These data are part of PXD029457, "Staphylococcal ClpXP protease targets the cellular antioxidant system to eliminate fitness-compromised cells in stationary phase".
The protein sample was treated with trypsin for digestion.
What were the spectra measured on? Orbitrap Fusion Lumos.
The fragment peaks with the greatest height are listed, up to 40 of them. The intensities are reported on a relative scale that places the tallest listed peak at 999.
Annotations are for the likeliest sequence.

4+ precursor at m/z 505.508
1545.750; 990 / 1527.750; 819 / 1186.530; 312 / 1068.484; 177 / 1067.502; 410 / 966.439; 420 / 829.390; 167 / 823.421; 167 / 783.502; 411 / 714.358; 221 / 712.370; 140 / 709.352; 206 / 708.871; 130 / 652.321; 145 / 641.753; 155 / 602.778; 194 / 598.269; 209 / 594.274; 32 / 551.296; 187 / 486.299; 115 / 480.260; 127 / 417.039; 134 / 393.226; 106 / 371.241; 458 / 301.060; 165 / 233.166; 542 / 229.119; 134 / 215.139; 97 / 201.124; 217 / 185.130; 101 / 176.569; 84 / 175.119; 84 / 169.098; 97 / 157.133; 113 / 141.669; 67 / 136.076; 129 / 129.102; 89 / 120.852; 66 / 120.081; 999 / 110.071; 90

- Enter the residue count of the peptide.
  The peptide is 17 residues long.

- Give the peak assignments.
  175.119,y(1) +R
393.226,y(3) +FA
480.260,y(4) +S
551.296,y(5) +A
714.358,y(6) +Y
829.390,y(7) +D
966.439,y(8) +H
1067.502,y(9) +T
602.778,y(10)++ +H
652.321,y(11)++ +V
1545.750,y(13) +EI
1186.530,y(10)-H2O
594.274,y(10)-NH3++
1527.750,y(13)-H2O
233.166,a(2)
201.124,int(VE-CO)
229.119,int(VE)
110.071,imm. H
120.081,imm. F
136.076,imm. Y

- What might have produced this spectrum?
  FINVEIVHTHDYASFAR
Confidence: firm, 99%
Competing matches: nothing close

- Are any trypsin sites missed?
  No, none.

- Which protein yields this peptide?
  Bifunctional autolysin (atl, P0C5Z8), residues 319 to 335 (not unique: other genes encoding it, 18).

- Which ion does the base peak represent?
  Ion: imm. F. m/z: 120.081. Corresponds to the immonium ion of phenylalanine.

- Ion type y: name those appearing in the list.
  y1, y3, y4, y5, y6, y7, y8, y9, y10, y11 and y13.